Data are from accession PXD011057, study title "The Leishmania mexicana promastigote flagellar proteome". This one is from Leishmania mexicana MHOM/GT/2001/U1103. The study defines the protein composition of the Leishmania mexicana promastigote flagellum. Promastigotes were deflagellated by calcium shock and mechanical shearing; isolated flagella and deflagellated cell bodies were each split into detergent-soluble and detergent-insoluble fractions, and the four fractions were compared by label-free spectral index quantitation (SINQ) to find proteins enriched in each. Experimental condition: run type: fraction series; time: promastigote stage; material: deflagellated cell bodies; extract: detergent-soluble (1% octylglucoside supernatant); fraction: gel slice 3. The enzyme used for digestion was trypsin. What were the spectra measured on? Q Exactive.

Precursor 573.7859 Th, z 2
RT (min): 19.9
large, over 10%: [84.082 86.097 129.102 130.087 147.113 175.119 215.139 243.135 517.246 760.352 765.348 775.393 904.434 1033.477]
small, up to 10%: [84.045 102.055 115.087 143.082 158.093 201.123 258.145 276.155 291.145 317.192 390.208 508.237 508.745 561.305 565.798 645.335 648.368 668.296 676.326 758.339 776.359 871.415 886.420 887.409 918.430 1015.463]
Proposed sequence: IEEVDREEK
ID confidence: near certain, 99%
Close rivals: none
Modified residues: none; Elemental formula: C47H79N13O20; Theoretical neutral mass: 1145.5564 Da; Precursor mass error: +0.7 ppm; Share of listed intensity explained: 75%; Backbone bonds with an ion: 7 of 8; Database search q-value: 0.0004
Matched peaks: 84.05 [immonium E-H2O], 84.08 [immonium K-NH3], 86.10 [immonium L/I], 102.06 [immonium E], 129.10 [y(1)-H2O], 130.09 [y(1)-NH3], 147.11 [y(1)], 215.14 [a(2)], 243.14 [b(2)], 258.15 [y(2)-H2O], 276.16 [y(2)], 508.24 [y(8)-H2O++], 517.25 [y(8)++], 561.31 [y(4)], 676.33 [y(5)], 775.39 [y(6)], 871.42 [b(7)], 886.42 [y(7)-H2O], 887.41 [y(7)-NH3], 904.43 [y(7)], 1015.46 [y(8)-H2O], 1033.48 [y(8)]